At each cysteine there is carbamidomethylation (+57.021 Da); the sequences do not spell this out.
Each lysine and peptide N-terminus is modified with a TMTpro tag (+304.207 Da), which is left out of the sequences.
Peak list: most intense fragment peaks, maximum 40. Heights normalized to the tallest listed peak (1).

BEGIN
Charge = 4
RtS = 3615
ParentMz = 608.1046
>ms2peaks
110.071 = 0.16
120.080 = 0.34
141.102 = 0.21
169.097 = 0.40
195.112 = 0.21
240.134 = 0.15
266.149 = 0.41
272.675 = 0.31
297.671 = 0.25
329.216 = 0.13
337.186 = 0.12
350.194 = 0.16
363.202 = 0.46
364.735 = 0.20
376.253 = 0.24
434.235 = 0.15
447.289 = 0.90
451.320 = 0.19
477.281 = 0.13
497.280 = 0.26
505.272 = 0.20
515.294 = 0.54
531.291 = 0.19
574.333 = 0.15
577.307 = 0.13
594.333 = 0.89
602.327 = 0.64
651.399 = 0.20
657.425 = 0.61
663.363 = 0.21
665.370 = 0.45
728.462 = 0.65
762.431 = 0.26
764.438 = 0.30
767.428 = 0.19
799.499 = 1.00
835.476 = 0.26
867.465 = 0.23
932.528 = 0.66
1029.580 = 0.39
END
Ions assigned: 799.50 b6, 447.29 b2, 594.33 y6, 932.53 y10, 728.46 b5, 657.43 b4, 515.29 y11++, 363.20 int APPP, 665.37 y7, 266.15 int APP, 169.10 int AP, 1029.58 y11, 764.44 y8, 835.48 y9, 497.28 y5, 297.67 y6++, 376.25 b1, 141.10 int AP-CO, 195.11 int PP, 505.27 int PPAPAA, 531.29 int PPPAPA, 767.43 y17++, 240.13 int AAP, 434.24 int PPAPA, 577.31 y6-NH3, 337.19 int AAPP
Peptide: AAPLAAPPPAPAAPPAVAPPAGPR (very high)
Elemental formula: C107[13C]7H182N28[15N]2O28
Calculated monoisotopic mass: 2428.3915 Da
Matched intensity: 76%
Source protein: Sterile alpha motif domain-containing protein 1 (SAMD1, Q6SPF0)
Organism: Homo sapiens
Measured neutral mass: 2428.389 Da
Residues the ladder does not order: P3-L4, P8-A13, P20-R24

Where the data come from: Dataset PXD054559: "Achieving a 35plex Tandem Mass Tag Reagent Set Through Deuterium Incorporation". Derived from Homo sapiens. Recorded for this sample: material: cells. Digestion of the proteins employed trypsin. The fragmentation method was HCD.